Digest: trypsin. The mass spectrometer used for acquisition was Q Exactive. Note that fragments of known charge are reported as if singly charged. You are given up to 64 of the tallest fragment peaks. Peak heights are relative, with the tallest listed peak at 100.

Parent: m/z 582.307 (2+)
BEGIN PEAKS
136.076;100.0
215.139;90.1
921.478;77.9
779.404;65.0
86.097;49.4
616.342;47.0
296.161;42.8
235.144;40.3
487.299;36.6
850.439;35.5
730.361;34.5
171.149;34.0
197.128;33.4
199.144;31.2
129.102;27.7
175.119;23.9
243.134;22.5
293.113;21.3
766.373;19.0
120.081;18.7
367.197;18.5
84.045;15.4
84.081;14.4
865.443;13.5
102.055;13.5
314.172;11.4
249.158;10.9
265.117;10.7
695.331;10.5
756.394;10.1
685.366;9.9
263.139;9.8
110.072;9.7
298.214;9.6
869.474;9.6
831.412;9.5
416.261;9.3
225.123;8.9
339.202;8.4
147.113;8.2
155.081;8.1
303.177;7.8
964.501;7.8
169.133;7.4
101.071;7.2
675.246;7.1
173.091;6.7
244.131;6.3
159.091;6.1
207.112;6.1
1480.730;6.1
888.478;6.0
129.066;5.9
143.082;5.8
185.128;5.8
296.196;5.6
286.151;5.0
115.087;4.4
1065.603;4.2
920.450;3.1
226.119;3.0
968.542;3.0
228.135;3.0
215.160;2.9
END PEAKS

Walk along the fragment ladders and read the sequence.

At charge 2+, a precursor m/z of 582.307 gives a neutral mass of 1162.599 Da.

y series, reading in from the C-terminus, initial value water plus a proton (19.018):
y1 175.119: +156.101 = R
y2 303.177: +128.058 = Q
y3 416.261: +113.084 = L/I
y4 487.299: +71.038 = A
y5 616.342: +129.043 = E
y6 779.404: +163.062 = Y
y7 850.439: +71.035 = A
y8 921.478: +71.039 = A
Taking the last y ion from MH+ leaves 242.13 = a gap, perhaps E + L/I, or K + N

Start at 1.007 (a proton) and follow the b series from the N-terminus:
b2 243.134: +242.127 = a gap, perhaps E + L/I, or K + N
b3 314.172: +71.038 = A

From these steps alone: <gap 242.127>AAYEALQR. L = Leu or Ile.

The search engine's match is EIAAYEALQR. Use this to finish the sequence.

242.127 = EI (calculated 242.127)
The peptide's calculated mass is 1162.598 Da.

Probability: 0.99
Identified fragments:
175.119 → y1
303.177 → y2
416.261 → y3
487.299 → y4
616.342 → y5
779.404 → y6
850.439 → y7
921.478 → y8
243.134 → b2
314.172 → b3
286.151 → y2-NH3
225.123 → b2-H2O
296.161 → b3-H2O
367.197 → b4-H2O
102.055 → a1
215.139 → a2
115.087 → AA-CO internal
143.082 → AA internal
185.128 → IA internal
265.117 → YE-CO internal
293.113 → YE internal
84.045 → immonium E-H2O
86.097 → immonium L/I
101.071 → immonium Q
136.076 → immonium Y